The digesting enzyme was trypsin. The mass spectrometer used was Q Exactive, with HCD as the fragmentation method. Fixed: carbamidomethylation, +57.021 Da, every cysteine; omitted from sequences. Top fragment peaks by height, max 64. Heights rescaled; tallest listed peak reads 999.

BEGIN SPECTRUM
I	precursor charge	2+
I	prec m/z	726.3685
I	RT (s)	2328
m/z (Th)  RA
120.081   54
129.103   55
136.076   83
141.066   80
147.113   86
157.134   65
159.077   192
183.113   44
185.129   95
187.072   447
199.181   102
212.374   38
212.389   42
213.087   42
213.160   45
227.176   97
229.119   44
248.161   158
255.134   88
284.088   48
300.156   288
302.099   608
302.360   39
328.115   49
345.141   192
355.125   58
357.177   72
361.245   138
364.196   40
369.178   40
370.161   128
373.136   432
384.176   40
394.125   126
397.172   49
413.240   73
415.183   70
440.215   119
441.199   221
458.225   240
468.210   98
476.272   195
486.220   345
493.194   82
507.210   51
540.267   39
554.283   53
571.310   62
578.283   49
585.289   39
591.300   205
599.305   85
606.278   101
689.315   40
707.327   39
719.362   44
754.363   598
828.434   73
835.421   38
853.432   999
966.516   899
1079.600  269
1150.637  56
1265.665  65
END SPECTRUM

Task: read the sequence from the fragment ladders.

For the precursor at m/z 726.3685 in charge state 2+, the neutral mass is 1450.722 Da.

y series, read from the C-terminus, beginning at water plus a proton (19.018):
y1 147.113: +128.095 = K
y2 248.161: +101.048 = T
y3 361.245: +113.084 = L/I
y4 476.272: +115.027 = D
y5 591.300: +115.028 = D
y6 754.363: +163.063 = Y
y7 853.432: +99.069 = V
y8 966.516: +113.084 = L/I
y9 1079.600: +113.084 = L/I
y10 1150.637: +71.037 = A
y11 1265.665: +115.028 = D
MH+ - last y ion: 186.06 = a gap that could be W, or A + D, or E + G

b ladder, read from the N-terminal end, beginning with a proton (1.007):
b(n) 187.072: +186.065 = a gap that could be W, or A + D, or E + G
b(n) 302.099: +115.027 = D
b(n) 373.136: +71.037 = A
b(n) 486.220: +113.084 = L/I
b(n) 599.305: +113.085 = L/I

So far the sequence reads [gap 186.065]DALLVYDDLTK, with masses in place of the unread parts. L = Leu or Ile.

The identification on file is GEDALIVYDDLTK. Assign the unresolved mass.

GE accounts for the 186.065 gap (calc. 186.064).
Its calculated mass is 1450.719 Da, and the precursor gives 1450.722.

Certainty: 99%
Assignments:
y_1-H2O+	129.103
imm. Y	136.076
y_1+	147.113
int AL-CO	157.134
a_2+	159.077
int AL	185.129
b_2+	187.072
int LI-CO	199.181
int IV	213.160
int LI	227.176
int DL	229.119
y_2+	248.161
b_3-H2O+	284.088
int DAL	300.156
b_3+	302.099
a_4+	345.141
b_4-H2O+	355.125
y_3+	361.245
b_4+	373.136
int YDD	394.125
int DALI	413.240
a_5+	458.225
b_5-H2O+	468.210
y_4+	476.272
b_5+	486.220
int VYDD	493.194
int YDDL	507.210
a_6+	571.310
y_5+	591.300
b_6+	599.305
y_6+	754.363
y_7-H2O+	835.421
y_7+	853.432
y_8+	966.516
y_9+	1079.600
y_10+	1150.637
y_11+	1265.665